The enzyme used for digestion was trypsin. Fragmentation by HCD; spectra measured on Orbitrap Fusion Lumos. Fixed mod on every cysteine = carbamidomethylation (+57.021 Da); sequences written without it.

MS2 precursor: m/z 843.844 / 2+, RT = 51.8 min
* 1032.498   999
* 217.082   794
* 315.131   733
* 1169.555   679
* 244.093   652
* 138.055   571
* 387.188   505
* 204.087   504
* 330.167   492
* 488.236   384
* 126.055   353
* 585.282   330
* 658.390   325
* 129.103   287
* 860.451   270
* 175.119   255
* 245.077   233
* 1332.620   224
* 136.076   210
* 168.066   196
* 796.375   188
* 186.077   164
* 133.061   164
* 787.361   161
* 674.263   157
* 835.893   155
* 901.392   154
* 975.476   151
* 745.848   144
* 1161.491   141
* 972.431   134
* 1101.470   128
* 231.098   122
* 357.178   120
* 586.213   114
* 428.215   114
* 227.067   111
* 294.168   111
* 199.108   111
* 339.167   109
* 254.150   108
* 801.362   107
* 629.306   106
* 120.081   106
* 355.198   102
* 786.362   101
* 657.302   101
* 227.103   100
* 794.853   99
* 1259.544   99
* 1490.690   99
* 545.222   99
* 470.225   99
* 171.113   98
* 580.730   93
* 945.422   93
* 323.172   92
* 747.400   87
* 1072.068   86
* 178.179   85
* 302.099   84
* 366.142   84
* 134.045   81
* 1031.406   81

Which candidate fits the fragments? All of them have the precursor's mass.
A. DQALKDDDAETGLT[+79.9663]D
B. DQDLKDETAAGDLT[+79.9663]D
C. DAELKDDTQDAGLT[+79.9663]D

Option A.

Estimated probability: 99%
Ion assignments: 217.082: y2-H3PO4+ | 315.131: b3+ | 244.093: b2+ | 387.188: y4-H3PO4+ | 330.167: y3-H3PO4+ | 488.236: y5-H3PO4+ | 901.392: b8+ | 1161.491: y11-H3PO4+ | 972.431: b9+ | 1101.470: b10+ | 586.213: y5+ | 428.215: b4+ | 227.067: b2-NH3+ | 786.362: b7+ | 794.853: precursor-H3PO4++ | 1259.544: b12+ | 302.099: int(DDA) | 134.045: y1+